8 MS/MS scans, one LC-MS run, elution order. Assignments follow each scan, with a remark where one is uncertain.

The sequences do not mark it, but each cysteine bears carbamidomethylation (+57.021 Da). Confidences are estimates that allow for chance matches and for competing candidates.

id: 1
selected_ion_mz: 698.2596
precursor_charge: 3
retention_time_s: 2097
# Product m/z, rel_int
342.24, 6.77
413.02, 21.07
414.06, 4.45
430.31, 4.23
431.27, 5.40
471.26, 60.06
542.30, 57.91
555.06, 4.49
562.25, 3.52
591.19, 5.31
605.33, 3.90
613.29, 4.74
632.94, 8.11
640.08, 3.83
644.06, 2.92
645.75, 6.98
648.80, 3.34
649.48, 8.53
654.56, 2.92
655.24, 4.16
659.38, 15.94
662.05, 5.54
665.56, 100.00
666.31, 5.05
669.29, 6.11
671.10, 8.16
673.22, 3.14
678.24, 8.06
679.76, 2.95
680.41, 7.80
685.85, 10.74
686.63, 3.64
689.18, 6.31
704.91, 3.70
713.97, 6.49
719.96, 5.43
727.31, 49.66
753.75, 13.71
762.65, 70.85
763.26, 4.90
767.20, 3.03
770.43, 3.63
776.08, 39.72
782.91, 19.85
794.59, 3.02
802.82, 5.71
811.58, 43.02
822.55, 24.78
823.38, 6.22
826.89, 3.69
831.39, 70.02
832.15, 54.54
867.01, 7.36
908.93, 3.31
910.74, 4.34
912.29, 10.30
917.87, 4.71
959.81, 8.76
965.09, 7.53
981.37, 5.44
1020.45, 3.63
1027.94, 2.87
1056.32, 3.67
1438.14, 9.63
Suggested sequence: HS(+79.97)SLPT(+79.97)ES(+79.97)DEDIAPAQR
Match confidence: low
Could also be: HSS(+79.97)LPT(+79.97)ES(+79.97)DEDIAPAQR, low
The site of the modification is ambiguous.
Annotation (first sequence): y4 (471.26) | y5 (542.30) | y10 2+ (591.19) | b10-H3PO4 2+ (613.29) | prec-H3PO4 3+ (665.56) | b11-H3PO4 2+ (671.10) | b12-H3PO4 2+ (727.31) | b13-H3PO4 2+ (762.65) | b12-H2O 2+ (767.20) | y7 (770.43) | b12 2+ (776.08) | b14-H3PO4 2+ or b13 2+ (811.58) | b16-H3PO4 2+ (910.74) | b7 (912.29) | b16 2+ (959.81) | b8-H3PO4 (981.37)

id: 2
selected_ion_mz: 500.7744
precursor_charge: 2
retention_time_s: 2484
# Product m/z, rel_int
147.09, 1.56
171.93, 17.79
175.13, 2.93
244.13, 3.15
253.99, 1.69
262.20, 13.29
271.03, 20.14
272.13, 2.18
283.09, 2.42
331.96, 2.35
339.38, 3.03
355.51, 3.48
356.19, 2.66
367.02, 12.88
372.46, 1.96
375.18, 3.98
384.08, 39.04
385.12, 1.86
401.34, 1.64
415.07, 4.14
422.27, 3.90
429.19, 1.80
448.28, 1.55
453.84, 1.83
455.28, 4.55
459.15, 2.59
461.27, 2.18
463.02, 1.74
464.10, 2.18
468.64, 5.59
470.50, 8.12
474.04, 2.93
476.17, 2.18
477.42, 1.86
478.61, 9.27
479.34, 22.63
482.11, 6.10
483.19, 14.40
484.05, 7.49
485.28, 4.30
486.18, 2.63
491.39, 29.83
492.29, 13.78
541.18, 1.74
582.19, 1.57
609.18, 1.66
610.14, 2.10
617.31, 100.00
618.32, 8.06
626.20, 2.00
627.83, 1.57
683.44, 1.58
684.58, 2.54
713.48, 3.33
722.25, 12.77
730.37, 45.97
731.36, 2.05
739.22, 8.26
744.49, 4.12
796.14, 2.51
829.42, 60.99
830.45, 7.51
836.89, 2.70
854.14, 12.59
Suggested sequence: (+43.01)-QVLNQIDK
Match confidence: high
Could also be: -
Formula: C42H73N13O15 | Intensity explained: 64% | Cleavages seen: 6 of 7 | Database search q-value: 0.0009
Annotation: b1 (171.93) | y2 (262.20) | b2 (271.03) | a3 (356.19) | b3-NH3 (367.02) | y3 (375.18) | b3 (384.08) | b3 13C (385.12) | y5 (617.31) | y5 13C (618.32) | b5 (626.20) | b6-NH3 (722.25) | y6 (730.37) | y6 13C (731.36) | b6 (739.22) | y7 (829.42) | y7 13C (830.45) | b7 (854.14)

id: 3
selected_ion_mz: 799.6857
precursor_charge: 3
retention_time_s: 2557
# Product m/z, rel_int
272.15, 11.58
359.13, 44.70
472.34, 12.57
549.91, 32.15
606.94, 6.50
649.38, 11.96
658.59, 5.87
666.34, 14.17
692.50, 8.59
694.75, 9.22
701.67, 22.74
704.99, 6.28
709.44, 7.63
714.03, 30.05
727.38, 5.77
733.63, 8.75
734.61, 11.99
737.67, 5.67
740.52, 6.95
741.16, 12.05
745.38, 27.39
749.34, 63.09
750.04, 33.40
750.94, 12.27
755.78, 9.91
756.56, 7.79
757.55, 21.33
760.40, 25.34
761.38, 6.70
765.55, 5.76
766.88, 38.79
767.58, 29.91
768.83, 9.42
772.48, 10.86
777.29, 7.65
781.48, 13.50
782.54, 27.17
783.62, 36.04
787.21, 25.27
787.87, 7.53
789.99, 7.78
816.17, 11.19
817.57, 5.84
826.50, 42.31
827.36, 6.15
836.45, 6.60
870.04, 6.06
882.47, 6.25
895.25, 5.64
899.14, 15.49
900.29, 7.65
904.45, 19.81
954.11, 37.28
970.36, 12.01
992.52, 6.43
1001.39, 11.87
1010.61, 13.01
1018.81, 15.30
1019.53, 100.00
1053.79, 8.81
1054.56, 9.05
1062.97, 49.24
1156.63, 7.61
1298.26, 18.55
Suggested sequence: MNS(+79.97)PSQSSPGMNPGQASSVLSPR at M+1
Match confidence: high
Could also be: MNSPSQSS(+79.97)PGMNPGQASSVLSPR at M+1, very low; MNSPS(+79.97)QSSPGMNPGQASSVLSPR at M+1, very low
The site of the modification is ambiguous.
Formula: C93H155N30O38PS2 | Intensity explained: 58% | Cleavages seen: 12 of 22 | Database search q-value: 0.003
Annotation (first sequence): y2 (272.15) | y3 (359.13) | y4 (472.34) | y11 2+ (549.91) | y12 2+ (606.94) | b13-H3PO4 2+ (649.38) | b7-H3PO4 (714.03) | y7-H2O (727.38) | y7 (745.38) | y15 2+ (749.34) | prec-H3PO4 3+ (766.88) | b16-H3PO4 2+ (777.29) | y8 (816.17) | b16 2+ (826.50) | y17 2+ (836.45) | b17 2+ (870.04) | b8 (899.14) | b18-H2O 2+ (904.45) | b19-H2O 2+ (954.11) | b20-H3PO4 2+ (970.36) | y20 2+ (992.52) | y10 (1001.39) | b20-H2O 2+ (1010.61) | b20 2+ (1019.53) | b21-H2O 2+ (1053.79) | b21 2+ (1062.97) | b12 (1298.26)

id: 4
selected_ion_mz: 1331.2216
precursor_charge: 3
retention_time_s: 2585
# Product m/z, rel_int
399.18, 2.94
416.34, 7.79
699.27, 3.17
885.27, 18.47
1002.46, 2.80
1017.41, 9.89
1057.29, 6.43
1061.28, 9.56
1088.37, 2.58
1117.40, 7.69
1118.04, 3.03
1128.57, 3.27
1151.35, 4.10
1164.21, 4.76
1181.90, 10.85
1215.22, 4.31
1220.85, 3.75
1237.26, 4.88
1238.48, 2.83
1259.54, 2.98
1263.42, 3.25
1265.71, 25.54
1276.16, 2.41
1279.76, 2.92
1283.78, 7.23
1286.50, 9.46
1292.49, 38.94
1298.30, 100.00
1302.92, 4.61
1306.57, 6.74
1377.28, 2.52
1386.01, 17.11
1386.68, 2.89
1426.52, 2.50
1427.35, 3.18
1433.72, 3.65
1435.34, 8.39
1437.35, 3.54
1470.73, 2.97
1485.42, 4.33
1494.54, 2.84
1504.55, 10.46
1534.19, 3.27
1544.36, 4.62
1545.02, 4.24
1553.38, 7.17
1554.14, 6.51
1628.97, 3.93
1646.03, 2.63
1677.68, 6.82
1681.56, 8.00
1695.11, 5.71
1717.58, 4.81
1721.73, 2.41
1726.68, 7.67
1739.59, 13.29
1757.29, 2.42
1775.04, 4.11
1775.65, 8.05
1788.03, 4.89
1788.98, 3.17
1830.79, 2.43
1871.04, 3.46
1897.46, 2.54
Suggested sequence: SPEQPAESDT(+79.97)PS(+79.97)ELELSGHGPAAEASGAAGDPADADPATK at M+1
Match confidence: very low
Could also be: SPEQPAES(+79.97)DTPS(+79.97)ELELSGHGPAAEASGAAGDPADADPATK at M+1, very low; SPEQPAES(+79.97)DT(+79.97)PSELELSGHGPAAEASGAAGDPADADPATK at M+1, very low; S(+79.97)PEQPAESDTPS(+79.97)ELELSGHGPAAEASGAAGDPADADPATK at M+1, very low
The site of the modification is ambiguous.
Annotation (first sequence): y4-NH3 (399.18) | y7-H2O (699.27) | y9 (885.27) | y23 2+ or y31 3+ (1017.41) | y11 (1057.29) | y24 2+ (1061.28) | y25 2+ (1117.40) | y12 (1128.57) | y26 2+ (1181.90) | prec-H3PO4 3+ (1298.30) | y28 2+ (1302.92) | y30-H3PO4 2+ or b12 (1386.01) | y30 2+ (1435.34) | b31-H3PO4 2+ (1504.55) | y32-H3PO4 2+ (1534.19) | b34-H3PO4 2+ (1646.03) | y35-H3PO4 2+ (1677.68) | b35-H3PO4 2+ (1681.56) | b34 2+ (1695.11) | b15-H2O or b36-H3PO4 2+ (1739.59) | b15 (1757.29) | y36 2+ (1775.65)

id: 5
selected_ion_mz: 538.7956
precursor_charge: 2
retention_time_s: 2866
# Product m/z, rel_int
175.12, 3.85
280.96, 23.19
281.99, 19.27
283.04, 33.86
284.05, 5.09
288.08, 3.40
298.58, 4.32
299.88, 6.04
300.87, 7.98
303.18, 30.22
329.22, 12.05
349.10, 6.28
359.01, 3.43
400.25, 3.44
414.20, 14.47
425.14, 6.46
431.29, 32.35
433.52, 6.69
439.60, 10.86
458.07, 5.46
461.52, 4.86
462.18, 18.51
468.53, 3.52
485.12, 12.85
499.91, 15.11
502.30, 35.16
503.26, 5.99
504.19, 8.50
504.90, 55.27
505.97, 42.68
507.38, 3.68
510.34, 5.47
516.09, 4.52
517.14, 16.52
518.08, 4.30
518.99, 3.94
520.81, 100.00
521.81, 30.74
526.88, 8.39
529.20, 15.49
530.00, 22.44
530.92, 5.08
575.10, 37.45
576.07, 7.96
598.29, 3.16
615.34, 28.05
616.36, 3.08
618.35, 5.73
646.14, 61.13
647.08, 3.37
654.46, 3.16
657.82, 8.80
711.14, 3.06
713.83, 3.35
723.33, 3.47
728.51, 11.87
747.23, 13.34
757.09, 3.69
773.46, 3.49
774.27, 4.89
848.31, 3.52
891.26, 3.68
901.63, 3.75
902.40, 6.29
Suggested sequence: (+43.01)-AAYLLAQQR
Match confidence: high
Could also be: -
Formula: C47H77N15O14 | Intensity explained: 40% | Cleavages seen: 6 of 8 | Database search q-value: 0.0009
Annotation: y1 (175.12) | y2 (303.18) | b3 (349.10) | y3-NH3 (414.20) | y3 (431.29) | b4 (462.18) | y4-NH3 (485.12) | y4 (502.30) | y4 13C (503.26) | prec-H2O 2+ (530.00) | b5 (575.10) | b5 13C (576.07) | y5-NH3 (598.29) | y5 (615.34) | y5 13C (616.36) | a6 (618.35) | b6 (646.14) | b6 13C (647.08) | y6 (728.51) | b7 (774.27) | b8 (902.40)

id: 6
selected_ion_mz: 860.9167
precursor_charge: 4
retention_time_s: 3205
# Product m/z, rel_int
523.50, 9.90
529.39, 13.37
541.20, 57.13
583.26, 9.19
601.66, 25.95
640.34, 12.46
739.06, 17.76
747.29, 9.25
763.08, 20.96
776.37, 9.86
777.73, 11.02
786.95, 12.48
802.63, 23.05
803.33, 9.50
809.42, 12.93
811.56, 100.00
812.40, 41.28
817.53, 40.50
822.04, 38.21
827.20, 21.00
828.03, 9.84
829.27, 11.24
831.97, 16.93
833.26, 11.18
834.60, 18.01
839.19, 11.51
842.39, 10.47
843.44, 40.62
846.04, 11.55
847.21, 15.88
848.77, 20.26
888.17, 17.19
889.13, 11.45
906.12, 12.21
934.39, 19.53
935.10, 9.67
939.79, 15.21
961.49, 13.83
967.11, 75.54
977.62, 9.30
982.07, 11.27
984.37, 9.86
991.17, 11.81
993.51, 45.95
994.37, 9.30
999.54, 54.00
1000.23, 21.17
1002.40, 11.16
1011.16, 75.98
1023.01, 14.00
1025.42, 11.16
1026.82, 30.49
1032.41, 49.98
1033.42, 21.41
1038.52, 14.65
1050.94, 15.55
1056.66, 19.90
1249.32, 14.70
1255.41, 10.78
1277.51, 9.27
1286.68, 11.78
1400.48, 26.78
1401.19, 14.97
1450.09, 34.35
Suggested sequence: unidentified

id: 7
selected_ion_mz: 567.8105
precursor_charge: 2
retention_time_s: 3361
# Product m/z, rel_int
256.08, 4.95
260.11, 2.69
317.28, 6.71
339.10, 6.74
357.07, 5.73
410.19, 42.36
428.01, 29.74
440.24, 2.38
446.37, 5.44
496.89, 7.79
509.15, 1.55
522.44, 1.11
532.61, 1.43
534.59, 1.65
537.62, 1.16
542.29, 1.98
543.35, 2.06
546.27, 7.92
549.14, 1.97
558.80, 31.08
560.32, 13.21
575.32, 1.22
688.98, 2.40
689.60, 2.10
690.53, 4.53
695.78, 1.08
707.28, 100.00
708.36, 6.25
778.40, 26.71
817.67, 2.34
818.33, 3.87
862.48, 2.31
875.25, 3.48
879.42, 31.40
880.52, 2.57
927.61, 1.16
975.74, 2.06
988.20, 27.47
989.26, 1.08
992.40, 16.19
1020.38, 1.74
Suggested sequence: (+43.01)-VITAFNEGLK
Match confidence: high
Could also be: -
Formula: C51H83N13O16 | Intensity explained: 91% | Cleavages seen: 9 of 9 | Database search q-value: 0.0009
Annotation: b2 (256.08) | y2 (260.11) | y3 (317.28) | b3-H2O (339.10) | b3 (357.07) | b4-H2O (410.19) | b4 (428.01) | y8 2+ (440.24) | y4 (446.37) | y9 2+ (496.89) | prec-H2O 2+ (558.80) | y5 (560.32) | b5 (575.32) | y6 (707.28) | y6 13C (708.36) | y7 (778.40) | b7 (818.33) | y8-NH3 (862.48) | b8 (875.25) | y8 (879.42) | y8 13C (880.52) | b9 (988.20) | b9 13C (989.26) | y9 (992.40)

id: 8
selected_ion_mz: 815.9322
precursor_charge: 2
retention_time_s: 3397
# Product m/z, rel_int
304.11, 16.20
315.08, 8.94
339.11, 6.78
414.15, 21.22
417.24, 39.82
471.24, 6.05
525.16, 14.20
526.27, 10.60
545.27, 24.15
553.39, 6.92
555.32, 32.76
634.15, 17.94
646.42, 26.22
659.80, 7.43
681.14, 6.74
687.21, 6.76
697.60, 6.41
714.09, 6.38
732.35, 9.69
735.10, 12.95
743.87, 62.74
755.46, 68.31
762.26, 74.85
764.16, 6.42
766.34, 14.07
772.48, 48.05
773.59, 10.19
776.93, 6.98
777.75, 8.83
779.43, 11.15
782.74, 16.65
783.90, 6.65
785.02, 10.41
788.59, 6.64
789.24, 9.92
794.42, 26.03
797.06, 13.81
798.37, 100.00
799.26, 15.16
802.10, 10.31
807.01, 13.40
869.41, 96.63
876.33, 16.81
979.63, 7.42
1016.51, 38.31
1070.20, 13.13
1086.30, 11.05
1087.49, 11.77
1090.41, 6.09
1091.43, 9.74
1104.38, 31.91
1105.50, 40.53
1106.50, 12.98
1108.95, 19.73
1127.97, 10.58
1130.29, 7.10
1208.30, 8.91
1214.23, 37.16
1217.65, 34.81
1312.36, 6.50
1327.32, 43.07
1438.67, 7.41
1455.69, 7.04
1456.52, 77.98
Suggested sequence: (+43.01)-TIGVSNFNPLQIER
Match confidence: high
Could also be: -
Formula: C71H115N21O23 | Intensity explained: 45% | Cleavages seen: 11 of 13 | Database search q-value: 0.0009
Annotation: y2 (304.11) | b3 (315.08) | b4 (414.15) | y3 (417.24) | y4 (545.27) | y12 2+ (687.21) | y13 2+ (743.87) | y6 (755.46) | b7 (762.26) | prec-H2O 2+ (807.01) | y7 (869.41) | b8 (876.33) | y8 (1016.51) | b10 (1086.30) | y10 (1217.65) | b13-H2O (1438.67) | b13 (1456.52)

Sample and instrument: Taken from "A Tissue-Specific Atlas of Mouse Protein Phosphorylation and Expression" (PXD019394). In terms of species, the sample is from Mus musculus. Conditions of this sample: run type: fraction series; material: testis; extract: phosphopeptides, SCX-IMAC enrichment; fraction: 3. Digest: trypsin. Instrument = LTQ Orbitrap; fragmentation = CID. Fragments were measured at unit resolution, so match them within 0.5 m/z.